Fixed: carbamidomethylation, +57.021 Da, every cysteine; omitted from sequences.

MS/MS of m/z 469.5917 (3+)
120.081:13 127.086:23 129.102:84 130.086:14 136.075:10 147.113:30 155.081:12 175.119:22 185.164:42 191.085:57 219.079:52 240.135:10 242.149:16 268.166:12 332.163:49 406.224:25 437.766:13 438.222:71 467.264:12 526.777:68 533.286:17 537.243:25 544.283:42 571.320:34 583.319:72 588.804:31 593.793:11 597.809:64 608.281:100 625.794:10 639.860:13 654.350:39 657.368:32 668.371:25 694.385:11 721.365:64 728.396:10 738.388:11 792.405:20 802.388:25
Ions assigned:
175.12  y1
694.39  y5
533.29  y8++
597.81  y9++
654.35  y10++
467.26  y7-NH3++
588.80  y9-H2O++
185.16  a2
136.08  immonium Y
Putative peptide: VIEDQKDKYLR 0.99
Mods: none
Elemental formula: C62H103N17O20
Monoisotopic mass: 1405.7565 Da
Explained intensity: 19%
Backbone bonds with an ion: 5 of 10
Neutral mass: 1405.753 Da
Residues the ladder does not order: D4-K6, D7-L10
Another precursor seems to contribute: M(+15.99)AIANTM(+15.99)R/2 at m/z 470.22, with b2 219.08, b3 332.16, y4 537.24, y5 608.28, y6 721.37, y7 792.41

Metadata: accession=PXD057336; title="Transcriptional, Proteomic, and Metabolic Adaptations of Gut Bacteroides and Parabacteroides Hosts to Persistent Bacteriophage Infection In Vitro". Digestion enzyme: trypsin. Mass spectrometer: Orbitrap Exploris 480. Fragmentation method: HCD.